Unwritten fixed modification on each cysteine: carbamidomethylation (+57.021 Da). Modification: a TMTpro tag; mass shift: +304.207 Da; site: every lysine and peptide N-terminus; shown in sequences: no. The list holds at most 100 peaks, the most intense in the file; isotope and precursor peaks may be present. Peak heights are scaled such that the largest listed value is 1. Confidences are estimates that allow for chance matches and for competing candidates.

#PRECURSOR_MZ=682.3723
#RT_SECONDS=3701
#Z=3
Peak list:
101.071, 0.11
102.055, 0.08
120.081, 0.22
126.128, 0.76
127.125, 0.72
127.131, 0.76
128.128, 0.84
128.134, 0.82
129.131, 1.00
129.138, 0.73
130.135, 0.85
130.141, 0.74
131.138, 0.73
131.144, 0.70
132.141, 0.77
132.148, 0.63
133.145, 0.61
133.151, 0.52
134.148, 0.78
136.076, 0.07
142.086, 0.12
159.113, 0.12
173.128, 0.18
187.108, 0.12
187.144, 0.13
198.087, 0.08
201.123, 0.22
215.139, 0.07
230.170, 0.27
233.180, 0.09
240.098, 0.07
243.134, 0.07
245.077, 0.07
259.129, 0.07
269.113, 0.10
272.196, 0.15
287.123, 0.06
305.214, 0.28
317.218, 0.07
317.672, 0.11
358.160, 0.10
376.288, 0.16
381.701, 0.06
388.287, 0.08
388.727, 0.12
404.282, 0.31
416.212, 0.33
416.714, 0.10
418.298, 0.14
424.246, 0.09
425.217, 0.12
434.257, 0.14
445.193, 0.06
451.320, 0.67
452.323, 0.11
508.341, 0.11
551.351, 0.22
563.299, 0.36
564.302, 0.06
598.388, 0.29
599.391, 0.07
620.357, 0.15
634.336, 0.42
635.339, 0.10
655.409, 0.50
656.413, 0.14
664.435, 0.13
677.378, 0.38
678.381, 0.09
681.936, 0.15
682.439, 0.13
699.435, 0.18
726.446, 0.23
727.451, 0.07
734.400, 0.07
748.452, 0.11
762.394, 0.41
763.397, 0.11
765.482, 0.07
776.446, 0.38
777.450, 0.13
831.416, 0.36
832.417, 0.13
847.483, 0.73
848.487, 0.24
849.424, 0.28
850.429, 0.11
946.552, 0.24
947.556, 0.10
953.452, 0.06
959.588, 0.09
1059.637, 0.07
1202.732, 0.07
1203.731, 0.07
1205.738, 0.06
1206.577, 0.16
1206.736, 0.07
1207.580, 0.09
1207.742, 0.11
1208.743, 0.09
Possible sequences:
1. EEAQSLEDLAGFK - very high
Modifications: only the fixed ones
Formula: C78[13C]14H147N17[15N]4O30
Mass error: -1.1 ppm
Matched intensity: 69%
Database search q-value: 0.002
Organism: Homo sapiens
Neutral mass: 2044.095 Da
Order not shown by the fragments: L6-D8
Labelled peaks: y1 = 451.32; y2 = 598.39; y3 = 655.41; y4 = 726.45; b1 = 434.26; b2 = 563.30; b3 = 634.34; b4 = 762.39; b5 = 849.42; b8 = 1206.58; b5-H2O = 831.42; a4 = 734.40; internal LED = 358.16; internal SLED = 445.19; immonium Q = 101.07; immonium E = 102.06; immonium F = 120.08; cleaved tag = 305.21; tag reporter = 126.13; tag reporter = 127.13; tag reporter = 127.13; tag reporter = 128.13; tag reporter = 128.13; tag reporter = 129.13; tag reporter = 129.14; tag reporter = 130.14; tag reporter = 130.14; tag reporter = 131.14; tag reporter = 131.14; tag reporter = 132.14; tag reporter = 132.15; tag reporter = 133.15; tag reporter = 133.15; tag reporter = 134.15; y1 M+1 = 452.32; b2 M+1 = 564.30; y2 M+1 = 599.39; b3 M+1 = 635.34; y3 M+1 = 656.41; y4 M+1 = 727.45; b4 M+1 = 763.40; b5-H2O M+1 = 832.42; b5 M+1 = 850.43; b8 M+1 = 1207.58

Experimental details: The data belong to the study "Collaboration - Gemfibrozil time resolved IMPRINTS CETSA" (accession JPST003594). Organism of origin: Homo sapiens. Sample conditions: strain: PC3; fraction: 5. Proteins were proteolysed with trypsin. Note that the data were acquired on Q Exactive with HCD fragmentation.